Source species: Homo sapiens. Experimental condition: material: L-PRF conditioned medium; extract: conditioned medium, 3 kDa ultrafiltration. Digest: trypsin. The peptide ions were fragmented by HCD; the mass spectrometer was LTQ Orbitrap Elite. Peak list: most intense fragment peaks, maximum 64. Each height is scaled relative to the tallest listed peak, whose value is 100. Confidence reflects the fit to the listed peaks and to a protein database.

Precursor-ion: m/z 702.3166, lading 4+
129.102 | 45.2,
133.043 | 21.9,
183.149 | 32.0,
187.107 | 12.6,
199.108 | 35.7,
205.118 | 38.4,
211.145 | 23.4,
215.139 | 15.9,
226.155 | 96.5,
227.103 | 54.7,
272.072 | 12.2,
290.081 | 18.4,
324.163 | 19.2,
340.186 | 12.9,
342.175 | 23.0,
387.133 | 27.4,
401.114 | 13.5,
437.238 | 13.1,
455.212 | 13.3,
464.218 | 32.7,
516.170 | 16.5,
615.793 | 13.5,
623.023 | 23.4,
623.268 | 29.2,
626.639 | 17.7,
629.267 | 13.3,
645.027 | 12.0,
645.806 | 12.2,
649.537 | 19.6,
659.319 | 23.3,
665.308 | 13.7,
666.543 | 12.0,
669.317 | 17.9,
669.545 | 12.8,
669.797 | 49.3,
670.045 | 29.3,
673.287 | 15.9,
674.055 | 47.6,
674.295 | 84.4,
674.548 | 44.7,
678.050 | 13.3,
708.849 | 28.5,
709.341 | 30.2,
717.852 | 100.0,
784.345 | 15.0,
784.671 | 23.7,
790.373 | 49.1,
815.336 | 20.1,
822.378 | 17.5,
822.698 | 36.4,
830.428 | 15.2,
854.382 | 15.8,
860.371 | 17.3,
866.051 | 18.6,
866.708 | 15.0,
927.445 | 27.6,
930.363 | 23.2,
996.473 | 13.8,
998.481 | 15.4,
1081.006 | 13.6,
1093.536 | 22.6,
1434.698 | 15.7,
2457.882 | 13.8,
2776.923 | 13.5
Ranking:
1. LPEC[+57.0215]EADDGC[+57.0215]PKPPEIAHGYVEHSV (0.99)
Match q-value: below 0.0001
Species: Homo sapiens
Neutral mass: 2805.237 Da
Specificity: one end was not made by the enzyme
Marked peaks:
* 205.118 = y2 +SV
* 342.175 = y3 +H
* 790.373 = y7
* 927.445 = y8 +H
* 464.218 = y8 2+
* 998.481 = y9 +A
* 669.317 = y12 2+ +PEI
* 1434.698 = y13 +P
* 717.852 = y13 2+
* 830.428 = y15 2+ +PK
* 996.473 = y18 2+ +DGC[+57.0215]
* 866.051 = y23 3+
* 211.145 = b2 +LP
* 340.186 = b3 +E
* 629.267 = b5 +C[+57.0215]E
* 815.336 = b7 +AD
* 930.363 = b8 +D
* 822.378 = b22 3+
* 187.107 = y2-H2O
* 324.163 = y3-H2O
* 455.212 = y8-H2O 2+
* 1093.536 = y10-H2O
* 708.849 = y13-H2O 2+
* 1081.006 = y20-NH3 2+
* 183.149 = a2
* 387.133 = internal PEC[+57.0215]
* 437.238 = internal PPEI
* 133.043 = imm C(cam)